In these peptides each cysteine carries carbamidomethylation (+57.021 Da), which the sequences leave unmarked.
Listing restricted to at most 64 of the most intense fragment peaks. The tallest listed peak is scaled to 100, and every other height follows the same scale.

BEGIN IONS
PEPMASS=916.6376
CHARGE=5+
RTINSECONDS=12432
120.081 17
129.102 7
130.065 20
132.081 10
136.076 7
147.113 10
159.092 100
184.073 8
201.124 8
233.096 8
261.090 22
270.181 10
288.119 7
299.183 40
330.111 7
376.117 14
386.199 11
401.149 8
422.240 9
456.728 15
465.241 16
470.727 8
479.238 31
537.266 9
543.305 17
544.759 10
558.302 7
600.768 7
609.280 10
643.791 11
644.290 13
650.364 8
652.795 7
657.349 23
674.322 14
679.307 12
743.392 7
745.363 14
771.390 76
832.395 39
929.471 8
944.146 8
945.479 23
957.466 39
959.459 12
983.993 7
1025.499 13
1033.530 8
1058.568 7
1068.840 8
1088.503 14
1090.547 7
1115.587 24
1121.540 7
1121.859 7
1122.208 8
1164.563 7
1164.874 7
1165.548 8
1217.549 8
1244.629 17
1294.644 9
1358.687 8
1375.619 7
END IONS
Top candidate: RAAPFNNWMESAMEDLQDM[Oxidation]FIVHTIEEIEGLISAHDQFK
Chance of being right: 0.80
Alternative assignments: RAAPFNNWMESAM[Oxidation]EDLQDMFIVHTIEEIEGLISAHDQFK, 0.20
Localization is not certain.
Source protein: Alpha-actinin-4 (ACTN4, O43707)
Location: 536-574
Organism: Homo sapiens
Observed mass: 4578.152 Da
Peak labels, assuming the first:
147.113,y1+
422.240,y3+
537.266,y4+
674.322,y5+
745.363,y6+
832.395,y7+
945.479,y8+
1058.568,y9+
1115.587,y10+
558.302,y10++
1244.629,y11+
983.993,y17++
1033.530,y18++
1294.644,y22++
1068.840,y27+++
1121.540,y29+++
1164.563,y30+++
299.183,b3+
543.305,b5+
657.349,b6+
771.390,b7+
386.199,b7++
957.466,b8+
479.238,b8++
1088.503,b9+
544.759,b9++
1217.549,b10+
609.280,b10++
652.795,b11++
1375.619,b12+
129.102,y1-H2O+
470.727,b8-NH3++
600.768,b10-NH3++
643.791,b11-H2O++
644.290,b11-NH3++
679.307,b12-H2O++
743.392,a7+
929.471,a8+
201.124,int. IS
233.096,int. ME-CO
261.090,int. ME
288.119,int. ESA
376.117,int. MED
120.081,immonium F
159.092,immonium W

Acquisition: Origin (species): Homo sapiens. Recorded for this sample: material: cells. The sample was digested using trypsin. Fragmentation method: HCD.